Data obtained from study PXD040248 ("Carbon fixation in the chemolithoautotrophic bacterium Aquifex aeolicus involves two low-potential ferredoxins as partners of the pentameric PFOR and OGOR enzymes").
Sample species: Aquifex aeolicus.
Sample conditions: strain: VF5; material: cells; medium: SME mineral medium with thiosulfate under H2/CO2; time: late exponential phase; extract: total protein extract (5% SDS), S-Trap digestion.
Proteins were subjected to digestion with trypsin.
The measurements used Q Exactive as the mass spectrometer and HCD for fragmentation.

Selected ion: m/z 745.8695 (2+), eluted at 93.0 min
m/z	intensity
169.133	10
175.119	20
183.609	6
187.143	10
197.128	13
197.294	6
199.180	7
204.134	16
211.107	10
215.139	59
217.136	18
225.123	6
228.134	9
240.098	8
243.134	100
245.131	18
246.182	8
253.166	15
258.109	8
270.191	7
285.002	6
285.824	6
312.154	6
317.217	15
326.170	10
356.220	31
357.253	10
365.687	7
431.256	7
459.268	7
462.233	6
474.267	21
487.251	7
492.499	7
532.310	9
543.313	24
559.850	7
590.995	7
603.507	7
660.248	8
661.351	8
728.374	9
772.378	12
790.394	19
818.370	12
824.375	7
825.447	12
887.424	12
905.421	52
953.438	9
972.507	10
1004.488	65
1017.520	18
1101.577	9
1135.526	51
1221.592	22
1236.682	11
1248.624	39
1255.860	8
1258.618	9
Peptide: IEIMVDEETGQVK, 0.90
Chemical formula: C63H107N15O24S
Calculated monoisotopic mass: 1489.7334 Da
Error: -6.0 ppm
Bonds covered: 9 of 12
Protein: Hydrogenase large subunit (mbhL1, O66895)
Taxon: Aquifex aeolicus
Neutral mass: 1489.724 Da
Residues whose order the peaks leave open: I1-E2, G10-Q11, V12-K13
Peak annotations:
169.133	10	?
175.119	20	?
183.609	6	?
187.143	10	?
197.128	13	?
197.294	6	?
199.180	7	?
204.134	16	?
211.107	10	?
215.139	59	a2+
217.136	18	internal IM-CO
225.123	6	b2-H2O+
228.134	9	internal QV
240.098	8	?
243.134	100	b2+
245.131	18	internal IM
246.182	8	y2+
253.166	15	?
258.109	8	?
270.191	7	?
285.002	6	?
285.824	6	?
312.154	6	?
317.217	15	?
326.170	10	?
356.220	31	b3+
357.253	10	?
365.687	7	?
431.256	7	y4+
459.268	7	?
462.233	6	?
474.267	21	?
487.251	7	b4+
492.499	7	?
532.310	9	y5+
543.313	24	?
559.850	7	?
590.995	7	?
603.507	7	?
660.248	8	?
661.351	8	y6+
728.374	9	?
772.378	12	y7-H2O+
790.394	19	y7+
818.370	12	?
824.375	7	?
825.447	12	?
887.424	12	y8-H2O+
905.421	52	y8+
953.438	9	?
972.507	10	?
1004.488	65	y9+
1017.520	18	?
1101.577	9	?
1135.526	51	y10+
1221.592	22	?
1236.682	11	?
1248.624	39	y11+
1255.860	8	?
1258.618	9	?